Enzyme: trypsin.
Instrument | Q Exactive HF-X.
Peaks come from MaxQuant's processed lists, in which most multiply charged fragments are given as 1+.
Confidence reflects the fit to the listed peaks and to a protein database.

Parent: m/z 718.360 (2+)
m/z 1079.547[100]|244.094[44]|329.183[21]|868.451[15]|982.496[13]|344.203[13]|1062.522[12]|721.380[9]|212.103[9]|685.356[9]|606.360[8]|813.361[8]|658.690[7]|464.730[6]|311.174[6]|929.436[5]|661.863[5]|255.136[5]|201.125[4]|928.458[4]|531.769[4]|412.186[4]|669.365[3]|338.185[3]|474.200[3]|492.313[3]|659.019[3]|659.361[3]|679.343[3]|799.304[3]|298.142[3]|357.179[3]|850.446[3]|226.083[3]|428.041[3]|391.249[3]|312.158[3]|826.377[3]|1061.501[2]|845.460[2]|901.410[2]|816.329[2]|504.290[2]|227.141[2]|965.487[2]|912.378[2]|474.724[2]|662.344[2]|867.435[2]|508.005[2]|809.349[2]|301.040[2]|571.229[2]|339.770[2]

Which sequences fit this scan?
1) GEGLPNFDNNNIK(+4.03) [0.99]

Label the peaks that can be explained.
212.103: PN internal
226.083: b(3)-H2O+
244.094: b(3)+
329.183: a(4)+
357.179: b(4)+
474.200: PNFD internal
492.313: y(4)+
531.769: y(9)-NH3++
606.360: y(5)+
721.380: y(6)+
850.446: y(7)-H2O+
868.451: y(7)+
982.496: y(8)+
1062.522: y(9)-NH3+
1079.547: y(9)+